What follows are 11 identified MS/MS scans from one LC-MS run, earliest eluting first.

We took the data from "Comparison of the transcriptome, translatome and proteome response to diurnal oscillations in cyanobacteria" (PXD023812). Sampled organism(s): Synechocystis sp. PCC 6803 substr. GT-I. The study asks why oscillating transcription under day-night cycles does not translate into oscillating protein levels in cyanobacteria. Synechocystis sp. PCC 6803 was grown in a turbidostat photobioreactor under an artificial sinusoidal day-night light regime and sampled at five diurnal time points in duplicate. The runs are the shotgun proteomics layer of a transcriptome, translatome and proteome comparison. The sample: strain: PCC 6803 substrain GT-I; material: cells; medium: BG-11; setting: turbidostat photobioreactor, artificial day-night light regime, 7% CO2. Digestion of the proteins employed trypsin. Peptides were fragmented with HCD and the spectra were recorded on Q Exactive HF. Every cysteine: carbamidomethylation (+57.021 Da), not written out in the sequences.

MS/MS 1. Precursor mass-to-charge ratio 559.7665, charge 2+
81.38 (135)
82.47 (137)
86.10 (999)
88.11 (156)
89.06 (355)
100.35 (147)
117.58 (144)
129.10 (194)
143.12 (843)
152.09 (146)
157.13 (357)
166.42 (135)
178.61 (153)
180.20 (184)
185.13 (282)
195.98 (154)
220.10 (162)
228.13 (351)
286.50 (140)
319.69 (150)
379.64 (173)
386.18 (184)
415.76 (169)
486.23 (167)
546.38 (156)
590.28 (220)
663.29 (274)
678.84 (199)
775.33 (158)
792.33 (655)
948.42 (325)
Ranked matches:
#1 GLGVEAQECR	90%
Precursor mass error: -0.1 ppm; Matched intensity: 43%; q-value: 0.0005; From protein: Phycobiliprotein ApcE (apcE, Q55544)
Assignments:
mz,ion
86.10,Imm-L/I
143.12,a2
228.13,b3
663.29,y5
792.33,y6
948.42,y8

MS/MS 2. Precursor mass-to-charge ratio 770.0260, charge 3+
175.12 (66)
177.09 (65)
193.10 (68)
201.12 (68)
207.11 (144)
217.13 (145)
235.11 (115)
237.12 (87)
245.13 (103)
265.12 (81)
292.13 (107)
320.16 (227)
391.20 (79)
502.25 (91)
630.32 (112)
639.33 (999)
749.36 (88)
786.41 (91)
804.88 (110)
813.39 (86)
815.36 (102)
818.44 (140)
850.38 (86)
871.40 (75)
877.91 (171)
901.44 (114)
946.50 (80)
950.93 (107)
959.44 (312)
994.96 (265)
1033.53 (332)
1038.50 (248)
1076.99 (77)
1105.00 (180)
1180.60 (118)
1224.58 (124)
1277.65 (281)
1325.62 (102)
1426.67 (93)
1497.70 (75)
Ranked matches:
#1 VGYAYEQATTWHDRQPDLSA	99%
Precursor mass error: +0.2 ppm; Matched intensity: 51%; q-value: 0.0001; From protein: Glutamyl-tRNA(Gln) amidotransferase subunit A (gatA, P73558)
Assignments:
mz,ion
177.09,y2
201.12,internal LS
207.11,internal YA-CO
235.11,internal YA
292.13,internal GYA
320.16,b3
391.20,b4
502.25,y5
749.36,y13++
786.41,y7
804.88,y14-NH3++
813.39,y14++
877.91,y15++
901.44,y8
950.93,y16-NH3++
959.44,y16++
994.96,y17++
1038.50,y9
1105.00,y19++
1224.58,y10
1325.62,y11
1426.67,y12
1497.70,y13

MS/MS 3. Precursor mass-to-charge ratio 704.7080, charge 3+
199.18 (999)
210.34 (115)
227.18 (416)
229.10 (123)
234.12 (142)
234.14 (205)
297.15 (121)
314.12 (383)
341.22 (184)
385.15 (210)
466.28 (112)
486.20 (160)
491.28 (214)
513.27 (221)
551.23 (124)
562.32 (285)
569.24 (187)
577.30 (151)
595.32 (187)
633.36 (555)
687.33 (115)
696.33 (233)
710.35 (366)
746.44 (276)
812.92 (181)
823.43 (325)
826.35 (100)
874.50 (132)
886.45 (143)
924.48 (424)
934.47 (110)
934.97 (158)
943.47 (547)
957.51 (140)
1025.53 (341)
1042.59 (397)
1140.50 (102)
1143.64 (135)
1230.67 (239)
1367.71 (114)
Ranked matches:
#1 LLNFADAHSTPAQIAAGTVSK	99%
Precursor mass error: +0.5 ppm; Matched intensity: 55%; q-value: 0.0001; From protein: L-glutamate gamma-semialdehyde dehydrogenase (putA, P74275)
Assignments:
mz,ion
199.18,a2
227.18,b2
234.14,y2
297.15,internal PAQ
341.22,b3
491.28,y5
562.32,y6
633.36,y7
746.44,y8
812.92,y17++
874.50,y9
886.45,y18++
934.47,y19-H2O++
934.97,y19-NH3++
943.47,y19++
1042.59,y11
1143.64,y12
1230.67,y13

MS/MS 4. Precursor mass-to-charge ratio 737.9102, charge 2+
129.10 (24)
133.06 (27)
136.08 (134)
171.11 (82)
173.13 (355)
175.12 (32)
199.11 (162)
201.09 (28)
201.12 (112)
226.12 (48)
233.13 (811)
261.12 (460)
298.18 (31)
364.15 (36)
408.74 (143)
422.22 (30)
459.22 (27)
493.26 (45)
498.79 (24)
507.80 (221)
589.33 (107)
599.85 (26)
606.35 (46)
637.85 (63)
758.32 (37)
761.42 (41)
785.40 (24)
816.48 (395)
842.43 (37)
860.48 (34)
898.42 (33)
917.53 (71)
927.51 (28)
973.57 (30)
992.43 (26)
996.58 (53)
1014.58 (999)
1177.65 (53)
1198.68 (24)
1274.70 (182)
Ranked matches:
#1 TVPYPTPLLATSSK	99%
Precursor mass error: -1.4 ppm; Matched intensity: 90%; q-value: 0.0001; From protein: Slr0930 protein (slr0930, Q55502)
Assignments:
mz,ion
129.10,y1-H2O
136.08,Imm-Y
171.11,internal PT-CO
173.13,a2
199.11,internal PT
201.12,b2
233.13,internal PY-CO
261.12,internal PY
298.18,b3
408.74,y8++
422.22,y4
459.22,internal PYPT
493.26,y5
498.79,y10-H2O++
507.80,y10++
589.33,y11++
606.35,y6
637.85,y12++
816.48,y8
917.53,y9
996.58,y10-H2O
1014.58,y10
1177.65,y11
1274.70,y12

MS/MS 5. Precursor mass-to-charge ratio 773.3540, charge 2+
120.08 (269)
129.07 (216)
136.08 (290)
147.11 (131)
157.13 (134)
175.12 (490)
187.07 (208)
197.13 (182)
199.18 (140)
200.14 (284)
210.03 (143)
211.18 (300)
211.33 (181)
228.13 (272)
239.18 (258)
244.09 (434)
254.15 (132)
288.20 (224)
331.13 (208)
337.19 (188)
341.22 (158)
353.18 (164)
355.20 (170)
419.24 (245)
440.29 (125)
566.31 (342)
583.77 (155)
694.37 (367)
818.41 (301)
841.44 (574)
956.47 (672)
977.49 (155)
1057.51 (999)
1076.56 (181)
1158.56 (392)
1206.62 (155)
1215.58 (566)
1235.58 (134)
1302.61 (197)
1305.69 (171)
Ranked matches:
#1 AGDSGTTDFQFMLR	99%
Precursor mass error: +0.3 ppm; Matched intensity: 57%; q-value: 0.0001; From protein: Glucosylglycerol-phosphate phosphatase (stpA, Q55034)
Assignments:
mz,ion
120.08,Imm-F
129.07,b2
175.12,y1
244.09,b3
288.20,y2
331.13,b4
419.24,y3
566.31,y4
694.37,y5
841.44,y6
956.47,y7
1057.51,y8
1158.56,y9
1215.58,y10
1302.61,y11

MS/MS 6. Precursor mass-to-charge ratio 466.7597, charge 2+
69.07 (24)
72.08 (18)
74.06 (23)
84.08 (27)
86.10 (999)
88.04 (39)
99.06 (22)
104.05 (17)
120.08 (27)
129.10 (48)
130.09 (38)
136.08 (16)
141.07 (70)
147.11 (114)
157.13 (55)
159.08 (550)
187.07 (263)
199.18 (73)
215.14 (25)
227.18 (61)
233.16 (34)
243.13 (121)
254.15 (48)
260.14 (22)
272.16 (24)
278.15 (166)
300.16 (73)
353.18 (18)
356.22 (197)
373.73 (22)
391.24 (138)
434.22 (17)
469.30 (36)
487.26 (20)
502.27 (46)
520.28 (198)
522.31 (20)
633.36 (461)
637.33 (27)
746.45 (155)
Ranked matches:
#1 DAILELMK	99%
Precursor mass error: -0.0 ppm; Matched intensity: 90%; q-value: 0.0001; From protein: Elongation factor Tu (tuf, P74227)
Assignments:
mz,ion
84.08,Imm-K-NH3
86.10,Imm-L/I
88.04,a1
104.05,Imm-M
129.10,y1-H2O
130.09,y1-NH3
147.11,y1
159.08,a2
187.07,b2
199.18,internal IL-CO
215.14,internal LE-CO
227.18,internal IL
243.13,internal LE
260.14,y2-H2O
272.16,a3
278.15,y2
300.16,b3
356.22,internal ILE
373.73,y6++
391.24,y3
469.30,internal ILEL
487.26,internal LELM
502.27,y4-H2O
520.28,y4
633.36,y5
746.45,y6

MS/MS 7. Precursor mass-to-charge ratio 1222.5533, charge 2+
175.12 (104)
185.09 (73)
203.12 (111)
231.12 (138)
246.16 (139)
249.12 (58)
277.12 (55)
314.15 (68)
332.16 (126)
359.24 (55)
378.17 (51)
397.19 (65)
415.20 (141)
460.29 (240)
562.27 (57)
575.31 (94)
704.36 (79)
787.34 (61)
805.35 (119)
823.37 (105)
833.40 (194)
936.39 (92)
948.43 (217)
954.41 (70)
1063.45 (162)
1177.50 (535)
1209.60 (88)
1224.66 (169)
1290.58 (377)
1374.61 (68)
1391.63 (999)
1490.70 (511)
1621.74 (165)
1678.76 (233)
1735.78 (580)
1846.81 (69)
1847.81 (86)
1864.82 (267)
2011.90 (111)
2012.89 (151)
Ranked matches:
#1 VMTTFEGGMVTLNDDEEDTIAR	99%
Precursor mass error: +1.5 ppm; Matched intensity: 94%; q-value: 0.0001; From protein: 3-amino-5-hydroxybenzoic acid synthase (slr1140, P73264)
Assignments:
mz,ion
175.12,y1
203.12,a2
231.12,b2
246.16,y2
249.12,internal TF
277.12,internal FE
314.15,b3-H2O
332.16,b3
359.24,y3
378.17,internal TFE
415.20,b4-H2O
460.29,y4
562.27,b5-H2O
575.31,y5
704.36,y6
805.35,b8-H2O
823.37,b8
833.40,y7
936.39,b9-H2O
948.43,y8
954.41,b9
1063.45,y9
1177.50,y10
1290.58,y11
1374.61,y12-NH3
1391.63,y12
1490.70,y13
1621.74,y14
1678.76,y15
1735.78,y16
1846.81,y17-H2O
1847.81,y17-NH3
1864.82,y17
2011.90,y18
2012.89,y18 M+1

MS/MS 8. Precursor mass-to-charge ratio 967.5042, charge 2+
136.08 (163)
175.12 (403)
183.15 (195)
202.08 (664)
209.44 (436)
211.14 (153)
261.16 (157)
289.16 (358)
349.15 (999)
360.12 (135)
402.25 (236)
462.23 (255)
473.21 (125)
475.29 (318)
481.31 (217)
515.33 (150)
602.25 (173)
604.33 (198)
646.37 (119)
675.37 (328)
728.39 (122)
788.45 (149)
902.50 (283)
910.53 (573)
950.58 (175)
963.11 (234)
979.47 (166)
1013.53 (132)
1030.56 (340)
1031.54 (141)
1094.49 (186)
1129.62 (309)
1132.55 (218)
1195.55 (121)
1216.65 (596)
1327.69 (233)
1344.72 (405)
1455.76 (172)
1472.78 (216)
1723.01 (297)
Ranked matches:
#1 SNFLQQSVQNLAESLQK	99%
Precursor mass error: +1.7 ppm; Matched intensity: 48%; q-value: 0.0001; From protein: Cryptochrome DASH (cry, P77967)
Assignments:
mz,ion
202.08,b2
261.16,internal FL
349.15,b3
462.23,b4
475.29,y4
604.33,y5
675.37,y6
788.45,y7
902.50,y8
1013.53,y9-NH3
1129.62,y10
1216.65,y11
1327.69,y12-NH3
1344.72,y12
1472.78,y13

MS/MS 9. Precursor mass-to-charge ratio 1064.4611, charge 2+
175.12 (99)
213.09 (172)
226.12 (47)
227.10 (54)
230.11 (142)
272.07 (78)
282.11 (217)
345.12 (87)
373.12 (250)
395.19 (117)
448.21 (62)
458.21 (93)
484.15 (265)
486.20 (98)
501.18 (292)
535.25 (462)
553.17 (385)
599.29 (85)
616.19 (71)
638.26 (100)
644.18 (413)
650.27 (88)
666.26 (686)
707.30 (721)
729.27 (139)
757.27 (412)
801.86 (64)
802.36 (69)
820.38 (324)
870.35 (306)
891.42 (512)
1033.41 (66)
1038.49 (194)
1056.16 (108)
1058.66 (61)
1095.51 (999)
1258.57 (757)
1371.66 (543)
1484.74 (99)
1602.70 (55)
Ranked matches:
#1 (-17.03)-QCPDCILYGFAIGDSGSER	99%
Precursor mass error: +1.8 ppm; Matched intensity: 74%; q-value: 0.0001; From protein: Slr7012 protein (slr7012, Q6ZEI6)
Assignments:
mz,ion
175.12,y1
213.09,internal PD
272.07,b2
373.12,internal CPD
448.21,y4
484.15,b4
486.20,internal PDCI
535.25,y5
599.29,internal PDCIL
616.19,a5
644.18,b5
650.27,y6
707.30,y7
729.27,a6
757.27,b6
820.38,y8
870.35,b7
891.42,y9
1033.41,b8
1038.49,y10
1095.51,y11
1258.57,y12
1371.66,y13
1484.74,y14

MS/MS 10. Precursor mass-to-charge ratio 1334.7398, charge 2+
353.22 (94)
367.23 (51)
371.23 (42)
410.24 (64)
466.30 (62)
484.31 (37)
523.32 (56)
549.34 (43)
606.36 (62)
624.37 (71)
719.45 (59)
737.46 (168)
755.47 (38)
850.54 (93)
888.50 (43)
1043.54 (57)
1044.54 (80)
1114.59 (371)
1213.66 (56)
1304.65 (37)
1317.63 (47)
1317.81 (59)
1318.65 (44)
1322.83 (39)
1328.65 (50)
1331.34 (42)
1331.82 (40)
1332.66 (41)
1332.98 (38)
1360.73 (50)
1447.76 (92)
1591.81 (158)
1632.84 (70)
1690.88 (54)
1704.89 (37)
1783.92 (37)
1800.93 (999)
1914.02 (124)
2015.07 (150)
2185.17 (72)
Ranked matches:
#1 GLSILGLTLPAGQSFVPELNLEMLR	90%
Precursor mass error: -0.7 ppm; Matched intensity: 69%; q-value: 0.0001; From protein: Metalloprotease slr1322 (slr1322, P74002)
Assignments:
mz,ion
353.22,b4-H2O
371.23,b4
466.30,b5-H2O
484.31,b5
523.32,b6-H2O
737.46,b8-H2O
755.47,b8
850.54,b9-H2O
888.50,y7
1114.59,y9
1213.66,y10
1360.73,y11
1447.76,y12
1632.84,y14
1783.92,y16-NH3
1800.93,y16
1914.02,y17
2015.07,y18
2185.17,y20

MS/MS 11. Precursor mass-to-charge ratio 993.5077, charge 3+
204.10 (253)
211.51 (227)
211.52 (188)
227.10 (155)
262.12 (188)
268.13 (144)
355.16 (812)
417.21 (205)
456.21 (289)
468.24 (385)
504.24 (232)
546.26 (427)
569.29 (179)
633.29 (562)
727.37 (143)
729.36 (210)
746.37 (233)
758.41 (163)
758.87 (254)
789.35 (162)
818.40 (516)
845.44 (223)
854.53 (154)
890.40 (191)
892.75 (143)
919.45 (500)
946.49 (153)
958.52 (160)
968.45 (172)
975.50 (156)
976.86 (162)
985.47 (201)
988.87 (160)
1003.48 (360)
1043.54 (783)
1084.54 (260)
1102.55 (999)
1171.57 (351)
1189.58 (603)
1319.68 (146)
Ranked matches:
#1 QAFQGQETLVSPTFAELVLTPEQIFNA	90%
Precursor mass error: -2.0 ppm; Matched intensity: 57%; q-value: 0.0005; From protein: Slr1378 protein (slr1378, P73158)
Assignments:
mz,ion
204.10,y2
355.16,internal PEQ
417.21,internal PTFA
456.21,internal TPEQ
468.24,internal PEQI
546.26,internal PTFAE
729.36,internal PEQIFN
789.35,b7
818.40,y7
890.40,b8
919.45,y8
985.47,b9-H2O
1003.48,b9
1084.54,b10-H2O
1102.55,b10
1171.57,b11-H2O
1189.58,b11